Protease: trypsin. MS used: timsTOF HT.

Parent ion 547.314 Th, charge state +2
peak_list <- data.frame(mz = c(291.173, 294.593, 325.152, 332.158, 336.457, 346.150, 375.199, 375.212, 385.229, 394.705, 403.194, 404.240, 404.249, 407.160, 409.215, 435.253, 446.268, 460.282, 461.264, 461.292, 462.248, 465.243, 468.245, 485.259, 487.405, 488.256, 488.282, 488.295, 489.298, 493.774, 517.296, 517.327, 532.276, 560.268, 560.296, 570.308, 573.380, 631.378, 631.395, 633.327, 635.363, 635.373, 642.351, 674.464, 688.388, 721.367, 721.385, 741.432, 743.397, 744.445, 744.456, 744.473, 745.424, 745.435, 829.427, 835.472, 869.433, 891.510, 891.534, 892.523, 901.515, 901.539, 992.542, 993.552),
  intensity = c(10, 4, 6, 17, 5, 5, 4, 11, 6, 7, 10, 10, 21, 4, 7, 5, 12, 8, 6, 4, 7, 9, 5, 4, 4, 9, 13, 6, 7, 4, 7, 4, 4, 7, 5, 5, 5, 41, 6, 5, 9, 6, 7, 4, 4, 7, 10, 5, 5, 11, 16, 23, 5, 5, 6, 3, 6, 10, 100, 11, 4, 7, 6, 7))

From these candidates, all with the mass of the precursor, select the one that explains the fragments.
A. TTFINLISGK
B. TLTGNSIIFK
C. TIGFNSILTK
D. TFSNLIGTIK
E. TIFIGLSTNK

Result: A, TTFINLISGK. b and y ions matched in the spectrum: 6 for A, 0 for B, 0 for C, 0 for D and 0 for E.

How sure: very strong
Annotated peaks: y(8) at 891.534, y(6) at 631.378, y(4) at 404.249, b(3)-H2O at 332.158, y(7) at 744.456, y(9)-NH3++ at 488.282, y(8)++ at 446.268, b(5)-NH3 at 560.268, internal FIN at 375.199, y(5) at 517.327